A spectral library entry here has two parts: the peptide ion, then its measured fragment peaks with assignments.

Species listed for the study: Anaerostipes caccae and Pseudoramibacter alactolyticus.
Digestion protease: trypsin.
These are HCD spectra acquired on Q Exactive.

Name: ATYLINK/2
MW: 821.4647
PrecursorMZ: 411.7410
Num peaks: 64
60.045 5
70.066 27
72.081 32
74.061 24 Imm-T
83.061 17
84.045 6
84.081 22 Imm-K-NH3
86.092 4
86.097 82 Imm-L/I
87.056 7 Imm-N
87.080 5
98.072 10
100.076 55
101.072 4
110.060 17
120.080 5
126.103 4
127.087 24
129.102 43 y1-H2O
130.087 11 y1-NH3
136.076 100 Imm-Y
139.098 4
140.082 9
145.097 80 a2
147.113 24 y1
155.082 8 b2-H2O
157.098 3
173.092 38 b2
173.130 3
175.119 7
183.113 4
199.181 9 LI-CO internal
200.140 4 IN-CO internal
209.092 7
226.051 3
226.119 16
227.176 5 LI internal
228.134 12 IN internal
237.124 28 TY-CO internal
243.107 5
243.145 11 y2-H2O
244.088 4
244.130 15 y2-NH3
247.109 6 TY-H2O internal
249.159 32 YL-CO internal
261.156 84 y2
265.119 10 TY internal
272.124 3
277.155 40 YL internal
318.145 13 b3-H2O
357.215 6 y3-NH3
368.227 7
374.240 53 y3
378.202 5 TYL internal
388.184 4
390.239 7 YLI internal
414.801 3
487.324 52 y4
540.283 6
617.298 3
650.388 38 y5
739.061 5
740.180 3
751.429 6 y6
How sure: 99%

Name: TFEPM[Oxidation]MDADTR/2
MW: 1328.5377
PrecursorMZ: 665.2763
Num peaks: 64
98.060 10
101.071 11
102.055 5 Imm-E
110.071 30
120.081 14 Imm-F
127.087 8
128.071 3
129.102 28
130.086 7
136.076 14
147.091 36
147.112 17
152.071 5
153.102 5
155.081 5
155.118 3
158.093 3 y1-NH3
171.113 8
173.129 7
175.119 10 y1
181.098 5
183.113 5
191.081 3
195.088 8
199.108 6
201.124 6
221.106 5
221.128 100 a2
230.150 4
231.134 3
232.141 5
245.095 15 PM[Oxidation] internal
248.160 13
249.123 50 b2
264.144 4
276.167 71 y2
277.118 4 FE internal
292.138 11
349.161 7
356.128 13
359.099 10
378.167 3 b3
393.189 3
411.221 3
444.697 7 y8-CH4SO²⁺
462.230 13 y4
476.696 25 y8²⁺
491.246 3
500.214 6
530.594 3
577.258 17 y5
581.123 3
677.221 10 PM[Oxidation]MDAD internal
708.296 19 y6
791.323 10
855.326 9 y7
888.387 42 y8-CH4SO
912.436 18
913.428 11
952.384 33 y8
956.435 3
971.462 6
1017.416 9
1081.414 8 y9
How sure: 98%

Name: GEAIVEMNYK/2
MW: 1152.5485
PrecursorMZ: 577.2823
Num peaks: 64
84.045 10 Imm-E-H2O
84.081 23 Imm-K-NH3
86.097 100 Imm-L/I
90.362 5
102.055 18 Imm-E
104.053 5 Imm-M
110.072 17
112.087 5
116.071 6
120.081 9
129.102 36 y1-H2O
133.061 5
136.076 21 Imm-Y
141.066 18
147.113 18 y1
152.071 7
157.098 5
157.133 25 AI-CO internal
159.076 30 a2
168.066 5
173.129 6
175.119 14
183.112 7
183.149 9
185.128 12 AI internal
185.165 14
187.071 97 b2
201.124 9 VE-CO internal
203.103 12
211.144 27
213.086 6
223.154 10
228.135 5
229.118 7 VE internal
231.097 14
246.090 7 MN internal
251.150 20
258.108 59 b3
286.139 5
292.163 5 y2-H2O
310.176 13 y2
326.207 10
327.209 17
343.198 9 a4
343.234 8
357.603 5
371.192 8 b4
407.193 6 y3-NH3
424.216 15 y3
461.290 5
462.287 11
555.261 22 y4
634.794 5
666.282 6 y5-H2O
684.300 29 y5
685.290 5
743.459 5
766.344 5 y6-NH3
783.369 59 y6
822.390 7
896.440 13 y7
967.478 15 y8
994.080 5
1015.201 5
How sure: 99%

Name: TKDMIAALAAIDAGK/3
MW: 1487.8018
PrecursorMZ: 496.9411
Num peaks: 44
110.071 10
115.087 7
119.082 12
120.081 48
129.066 11
129.102 100 y1-H2O
131.081 13
136.075 21
140.081 7
157.133 55
175.119 26
181.340 8
185.128 48
189.064 6
199.180 11
204.134 9 y2
219.149 12
221.089 8
230.150 8 b2
240.135 7
242.149 12
275.171 18 y3
279.594 7
288.199 8
342.212 10
390.196 17 y4
402.247 19
457.246 10
503.279 23 y5
549.307 8
550.314 14 b11²⁺
565.303 8
574.314 34 y6
645.357 41 y7
646.352 11
660.343 10 b6
731.366 24 b7
747.426 11
773.420 11
791.430 16
792.432 21
845.455 10
920.469 22
1049.575 13
How sure: 99%

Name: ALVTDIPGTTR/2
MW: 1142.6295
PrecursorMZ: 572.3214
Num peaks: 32
84.045 8
84.081 22
86.097 100 Imm-L/I
88.040 11 Imm-D
96.051 6
101.071 9
102.055 8
110.072 11
118.737 6
129.102 20
130.086 14
136.076 26
143.265 8
147.113 22
157.133 54 a2
175.119 17 y1
185.129 58 b2
201.123 19 VT internal
219.080 12
263.442 7
270.833 7
316.150 8 VTD internal
402.334 7
408.817 9
531.289 62 y5
606.076 9
644.371 32 y6
759.390 15 y7
760.367 11
828.478 10
860.451 40 y8
959.500 23 y9
How sure: 99%